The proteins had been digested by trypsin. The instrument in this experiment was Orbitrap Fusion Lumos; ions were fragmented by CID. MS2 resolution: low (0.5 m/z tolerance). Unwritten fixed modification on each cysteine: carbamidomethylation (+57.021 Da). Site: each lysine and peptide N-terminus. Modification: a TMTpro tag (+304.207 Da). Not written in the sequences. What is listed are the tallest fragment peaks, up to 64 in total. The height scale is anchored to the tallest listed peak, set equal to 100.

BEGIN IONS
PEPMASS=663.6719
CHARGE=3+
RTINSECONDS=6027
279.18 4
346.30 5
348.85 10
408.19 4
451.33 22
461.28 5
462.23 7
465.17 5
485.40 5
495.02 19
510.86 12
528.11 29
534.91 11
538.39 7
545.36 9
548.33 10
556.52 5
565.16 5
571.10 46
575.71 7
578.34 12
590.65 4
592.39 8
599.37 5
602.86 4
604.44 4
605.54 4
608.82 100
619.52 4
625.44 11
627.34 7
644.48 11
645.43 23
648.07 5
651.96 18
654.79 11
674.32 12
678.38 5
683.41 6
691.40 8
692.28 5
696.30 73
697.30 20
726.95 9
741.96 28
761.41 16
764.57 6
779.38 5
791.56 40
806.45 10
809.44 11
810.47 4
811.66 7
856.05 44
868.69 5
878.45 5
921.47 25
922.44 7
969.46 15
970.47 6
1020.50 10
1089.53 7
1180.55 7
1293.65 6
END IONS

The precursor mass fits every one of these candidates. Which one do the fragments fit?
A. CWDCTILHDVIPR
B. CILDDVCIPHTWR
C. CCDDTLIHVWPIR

The answer is CILDDVCIPHTWR, option B. The counts of b and y ions that match are 3 for A, 18 for B and 3 for C.

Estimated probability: 0.99
Fragment annotation:
y5^2+	348.85
y3	462.23
b1	465.17
y7^2+	485.40
b6^2+	510.86
y8^2+	534.91
b2	578.34
y9^2+	592.39
y4	599.37
y5-H2O	678.38
b3	691.40
y5	696.30
y5 M+1	697.30
b10^2+	764.57
b4	806.45
y6	809.44
y6 M+1	810.47
b5	921.47
b5 M+1	922.44
y7	969.46
y7 M+1	970.47
b6	1020.50
b7	1180.55
b8	1293.65